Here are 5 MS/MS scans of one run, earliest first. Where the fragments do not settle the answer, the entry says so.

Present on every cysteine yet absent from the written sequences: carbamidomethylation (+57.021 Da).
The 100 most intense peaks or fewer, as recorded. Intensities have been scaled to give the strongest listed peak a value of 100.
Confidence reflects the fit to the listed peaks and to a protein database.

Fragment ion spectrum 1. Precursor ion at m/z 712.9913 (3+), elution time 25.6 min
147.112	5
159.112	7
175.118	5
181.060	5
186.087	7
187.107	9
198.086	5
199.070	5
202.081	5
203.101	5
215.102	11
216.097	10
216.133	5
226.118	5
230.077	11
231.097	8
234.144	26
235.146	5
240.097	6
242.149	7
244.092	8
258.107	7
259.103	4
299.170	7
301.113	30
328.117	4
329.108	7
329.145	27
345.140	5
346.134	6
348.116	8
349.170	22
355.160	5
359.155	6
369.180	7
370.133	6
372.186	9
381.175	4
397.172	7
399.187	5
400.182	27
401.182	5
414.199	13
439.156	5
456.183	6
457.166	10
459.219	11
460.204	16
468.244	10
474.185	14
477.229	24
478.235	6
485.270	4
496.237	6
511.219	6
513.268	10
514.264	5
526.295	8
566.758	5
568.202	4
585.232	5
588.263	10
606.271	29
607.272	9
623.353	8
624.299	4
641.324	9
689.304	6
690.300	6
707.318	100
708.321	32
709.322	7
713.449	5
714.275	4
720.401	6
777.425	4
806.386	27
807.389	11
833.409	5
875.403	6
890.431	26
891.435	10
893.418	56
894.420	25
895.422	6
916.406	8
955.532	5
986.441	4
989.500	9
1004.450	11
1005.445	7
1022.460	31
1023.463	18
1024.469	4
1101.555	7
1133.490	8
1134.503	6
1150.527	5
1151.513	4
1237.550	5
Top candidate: VDNALQSGNSQESVTEQDSK at M+1 (prob. 60%) or VDNALQSGN(+0.98)SQESVTEQDSK (prob. 25%) or something else (prob. 15%)
Fragment assignments (best match): 147.112 -> y1, 234.144 -> y2, 349.170 -> y3, 477.229 -> y4, 606.271 -> y5, 707.318 -> y6, 806.386 -> y7, 893.418 -> y8, 1022.460 -> y9, 1150.527 -> y10, 1237.550 -> y11, 215.102 -> b2, 329.145 -> b3, 400.182 -> b4, 513.268 -> b5, 641.324 -> b6, 216.133 -> y2-H2O, 459.219 -> y4-H2O, 460.204 -> y4-NH3, 588.263 -> y5-H2O, 689.304 -> y6-H2O, 875.403 -> y8-H2O, 1004.450 -> y9-H2O, 1133.490 -> y10-NH3, 566.758 -> y10-H2O 2+, 496.237 -> b5-NH3, 624.299 -> b6-NH3, 187.107 -> a2, 372.186 -> a4, 485.270 -> a5, 186.087 -> internal NA, 198.086 -> internal QS-H2O, 202.081 -> internal NS, 203.101 -> internal TE-CO, 216.097 -> internal QS, 230.077 -> internal DN, 231.097 -> internal TE, 240.097 -> internal QE-H2O, 242.149 -> internal LQ, 244.092 -> internal QD, 258.107 -> internal QE, 259.103 -> internal SGN, 299.170 -> internal NAL, 301.113 -> internal DNA, 345.140 -> internal SQE, 346.134 -> internal SGNS, 359.155 -> internal TEQ, 414.199 -> internal DNAL, 474.185 -> internal TEQD, 235.146 -> y2 13C, 401.182 -> b4 13C, 478.235 -> y4 13C, 607.272 -> y5 13C, 708.321 -> y6 13C, 709.322 -> y6 13C2, 807.389 -> y7 13C, 894.420 -> y8 13C, 895.422 -> y8 13C2, 1005.445 -> y9-H2O 13C, 1023.463 -> y9 13C, 1024.469 -> y9 13C2, 1134.503 -> y10-NH3 13C

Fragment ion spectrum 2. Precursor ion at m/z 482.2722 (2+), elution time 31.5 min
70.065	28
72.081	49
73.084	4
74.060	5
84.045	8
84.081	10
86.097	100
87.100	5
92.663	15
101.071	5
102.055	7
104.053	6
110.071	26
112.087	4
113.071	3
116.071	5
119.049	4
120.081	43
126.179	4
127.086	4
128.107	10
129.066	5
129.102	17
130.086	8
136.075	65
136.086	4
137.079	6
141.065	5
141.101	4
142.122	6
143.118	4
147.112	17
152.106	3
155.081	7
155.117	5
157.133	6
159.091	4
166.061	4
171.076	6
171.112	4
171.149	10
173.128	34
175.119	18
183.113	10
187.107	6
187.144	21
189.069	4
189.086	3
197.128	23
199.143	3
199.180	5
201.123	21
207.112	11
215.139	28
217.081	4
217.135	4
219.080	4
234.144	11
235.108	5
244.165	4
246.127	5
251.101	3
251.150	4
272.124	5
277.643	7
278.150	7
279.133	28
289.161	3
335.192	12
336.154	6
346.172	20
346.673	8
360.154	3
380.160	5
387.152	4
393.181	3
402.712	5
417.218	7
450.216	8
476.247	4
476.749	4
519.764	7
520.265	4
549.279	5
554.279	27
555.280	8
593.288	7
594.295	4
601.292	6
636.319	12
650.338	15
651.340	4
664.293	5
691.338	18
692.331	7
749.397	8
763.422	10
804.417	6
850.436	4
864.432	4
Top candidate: LSLLSS(+27.99)TSK (prob. 70%) or something else (prob. 30%)
Fragment assignments: 147.112 -> y1, 234.144 -> y2, 335.192 -> y3, 450.216 -> y4, 650.338 -> y6, 763.422 -> y7, 201.123 -> b2, 129.102 -> y1-H2O, 130.086 -> y1-NH3, 417.218 -> y8-NH3 2+, 183.113 -> b2-H2O, 173.128 -> a2, 74.060 -> immonium T, 84.081 -> immonium K-NH3, 86.097 -> immonium L/I, 87.100 -> immonium L/I 13C, 651.340 -> y6 13C

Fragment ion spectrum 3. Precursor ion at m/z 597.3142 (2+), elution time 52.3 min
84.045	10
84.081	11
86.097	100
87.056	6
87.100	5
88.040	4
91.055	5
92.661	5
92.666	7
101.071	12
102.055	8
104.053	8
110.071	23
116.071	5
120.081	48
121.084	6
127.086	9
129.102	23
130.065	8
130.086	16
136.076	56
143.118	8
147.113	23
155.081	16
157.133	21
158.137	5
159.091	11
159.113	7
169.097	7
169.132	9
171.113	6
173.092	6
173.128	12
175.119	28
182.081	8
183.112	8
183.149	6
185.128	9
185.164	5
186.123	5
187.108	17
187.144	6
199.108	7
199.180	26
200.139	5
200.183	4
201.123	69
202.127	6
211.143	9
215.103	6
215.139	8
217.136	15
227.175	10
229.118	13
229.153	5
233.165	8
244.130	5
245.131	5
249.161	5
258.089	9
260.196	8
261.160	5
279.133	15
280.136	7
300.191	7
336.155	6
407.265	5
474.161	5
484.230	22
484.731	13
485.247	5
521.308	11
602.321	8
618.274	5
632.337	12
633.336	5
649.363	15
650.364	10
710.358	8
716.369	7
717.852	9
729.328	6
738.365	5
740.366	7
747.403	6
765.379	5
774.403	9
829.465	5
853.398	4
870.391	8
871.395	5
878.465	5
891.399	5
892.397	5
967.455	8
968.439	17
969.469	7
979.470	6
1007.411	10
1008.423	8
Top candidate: ILPCTDSFIK (prob. 90%)
Modifications: only the fixed ones | Mass error: -2.0 ppm | Share of listed intensity explained: 32% | Bond coverage: 6 of 9 | Species: Homo sapiens | Order taken from the database: T5-S7
Fragment assignments: 147.113 -> y1, 260.196 -> y2, 407.265 -> y3, 710.358 -> y6, 870.391 -> y7, 967.455 -> y8, 484.230 -> y8 2+, 227.175 -> b2, 129.102 -> y1-H2O, 130.086 -> y1-NH3, 199.180 -> a2, 474.161 -> internal PCTD, 84.081 -> immonium K-NH3, 86.097 -> immonium L/I, 88.040 -> immonium D, 120.081 -> immonium F, 87.100 -> immonium L/I 13C, 121.084 -> immonium F 13C, 200.183 -> a2 13C, 484.731 -> y8 2+ 13C, 871.395 -> y7 13C

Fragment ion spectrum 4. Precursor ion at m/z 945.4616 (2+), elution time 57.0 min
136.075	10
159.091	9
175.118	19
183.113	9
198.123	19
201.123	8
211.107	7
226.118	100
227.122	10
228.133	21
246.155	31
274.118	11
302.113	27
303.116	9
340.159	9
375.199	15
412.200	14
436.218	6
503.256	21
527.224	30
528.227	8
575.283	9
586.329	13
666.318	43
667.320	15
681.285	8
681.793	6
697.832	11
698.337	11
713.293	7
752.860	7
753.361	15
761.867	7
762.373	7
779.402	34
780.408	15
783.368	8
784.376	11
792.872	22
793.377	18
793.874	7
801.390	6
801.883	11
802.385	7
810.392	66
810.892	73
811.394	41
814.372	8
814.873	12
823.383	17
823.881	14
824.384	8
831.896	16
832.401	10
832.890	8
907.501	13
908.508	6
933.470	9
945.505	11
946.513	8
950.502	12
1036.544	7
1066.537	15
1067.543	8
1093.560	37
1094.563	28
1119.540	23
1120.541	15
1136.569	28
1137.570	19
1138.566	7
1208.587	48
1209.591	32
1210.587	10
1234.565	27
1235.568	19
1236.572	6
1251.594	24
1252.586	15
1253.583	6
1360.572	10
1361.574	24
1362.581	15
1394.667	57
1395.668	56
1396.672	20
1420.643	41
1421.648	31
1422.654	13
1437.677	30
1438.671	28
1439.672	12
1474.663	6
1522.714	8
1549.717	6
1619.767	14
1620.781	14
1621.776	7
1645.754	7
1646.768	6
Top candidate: LNPQWDGEK(+43.01)LYQEAR (prob. 45%) or something else (prob. 55%)
Fragment assignments: 175.118 -> y1, 246.155 -> y2, 375.199 -> y3, 503.256 -> y4, 666.318 -> y5, 779.402 -> y6, 950.502 -> y7, 1136.569 -> y9, 1251.594 -> y10, 1437.677 -> y11, 783.368 -> y12 2+, 831.896 -> y13 2+, 228.133 -> b2, 762.373 -> y6-NH3, 933.470 -> y7-NH3, 1119.540 -> y9-NH3, 1234.565 -> y10-NH3, 1420.643 -> y11-NH3, 1645.754 -> y13-NH3, 823.383 -> y13-NH3 2+, 211.107 -> b2-NH3, 436.218 -> b4-NH3, 814.372 -> b13-NH3 2+, 340.159 -> internal NPQ, 412.200 -> internal PQW, 527.224 -> internal PQWD, 136.075 -> immonium Y, 159.091 -> immonium W, 528.227 -> internal PQWD 13C, 667.320 -> y5 13C, 780.408 -> y6 13C, 814.873 -> b13-NH3 2+ 13C, 823.881 -> y13-NH3 2+ 13C, 824.384 -> y13-NH3 2+ 13C2, 832.401 -> y13 2+ 13C, 1120.541 -> y9-NH3 13C, 1137.570 -> y9 13C, 1138.566 -> y9 13C2, 1235.568 -> y10-NH3 13C, 1236.572 -> y10-NH3 13C2, 1421.648 -> y11-NH3 13C, 1422.654 -> y11-NH3 13C2, 1438.671 -> y11 13C, 1439.672 -> y11 13C2, 1646.768 -> y13-NH3 13C

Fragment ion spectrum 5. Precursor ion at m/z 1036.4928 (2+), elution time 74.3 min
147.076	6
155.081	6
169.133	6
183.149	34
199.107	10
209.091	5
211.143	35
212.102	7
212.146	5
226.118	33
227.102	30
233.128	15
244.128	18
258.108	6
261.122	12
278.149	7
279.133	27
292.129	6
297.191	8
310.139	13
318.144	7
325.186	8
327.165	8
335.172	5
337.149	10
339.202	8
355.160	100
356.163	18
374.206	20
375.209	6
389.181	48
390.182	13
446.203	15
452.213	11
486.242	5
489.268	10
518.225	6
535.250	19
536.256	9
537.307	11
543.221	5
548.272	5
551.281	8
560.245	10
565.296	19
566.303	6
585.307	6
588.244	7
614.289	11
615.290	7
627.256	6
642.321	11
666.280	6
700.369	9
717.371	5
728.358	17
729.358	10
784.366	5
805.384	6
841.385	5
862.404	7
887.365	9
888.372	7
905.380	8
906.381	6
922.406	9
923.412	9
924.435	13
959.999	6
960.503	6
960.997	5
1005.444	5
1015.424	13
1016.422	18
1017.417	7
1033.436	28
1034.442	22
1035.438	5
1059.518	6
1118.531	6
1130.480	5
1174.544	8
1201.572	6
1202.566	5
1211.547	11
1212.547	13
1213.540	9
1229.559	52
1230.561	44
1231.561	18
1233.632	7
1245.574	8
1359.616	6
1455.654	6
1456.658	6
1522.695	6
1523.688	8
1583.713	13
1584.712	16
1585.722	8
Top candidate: FGYGYGPYQPVPEQPLYP (prob. 99%)
Modifications: none | Mass error: -0.8 ppm | Share of listed intensity explained: 57% | Bond coverage: 7 of 17 | Species: Homo sapiens | Order taken from the database: F1-Y5, G6-Y8, P10-V11, P12-E13, P15-L16, Y17-P18
Fragment assignments: 279.133 -> y2, 489.268 -> y4, 588.244 -> b5, 905.380 -> b8, 1033.436 -> b9, 1229.559 -> b11, 1455.654 -> b13, 1583.713 -> b14, 261.122 -> y2-H2O, 374.206 -> y3-H2O, 728.358 -> y6-H2O, 627.256 -> b6-H2O, 887.365 -> b8-H2O, 1015.424 -> b9-H2O, 1211.547 -> b11-H2O, 560.245 -> a5, 1005.444 -> a9, 1201.572 -> a11, 318.144 -> internal YGP, 325.186 -> internal QPV, 337.149 -> internal PEQ-H2O, 339.202 -> internal QPL, 355.160 -> internal PEQ, 389.181 -> internal PYQ, 446.203 -> internal GPYQ, 452.213 -> internal PEQP, 551.281 -> internal PVPEQ, 565.296 -> internal PEQPL, 356.163 -> internal PEQ 13C, 375.209 -> y3-H2O 13C, 390.182 -> internal PYQ 13C, 566.303 -> internal PEQPL 13C, 729.358 -> y6-H2O 13C, 888.372 -> b8-H2O 13C, 906.381 -> b8 13C, 1034.442 -> b9 13C, 1035.438 -> b9 13C2, 1202.566 -> a11 13C, 1212.547 -> b11-H2O 13C, 1213.540 -> b11-H2O 13C2, 1230.561 -> b11 13C, 1231.561 -> b11 13C2, 1456.658 -> b13 13C, 1584.712 -> b14 13C, 1585.722 -> b14 13C2

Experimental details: This sample is of Homo sapiens origin. Saliva from people presenting with symptoms suggestive of tuberculosis was profiled by label-free shotgun proteomics to find candidate diagnostic protein biomarkers. Eleven confirmed TB cases were age-matched with eleven patients with other respiratory diseases, and pooled TB and non-TB samples were also run. Sample conditions: material: saliva. Digestion was done with trypsin. The peptide ions were fragmented by HCD; the mass spectrometer was Q Exactive.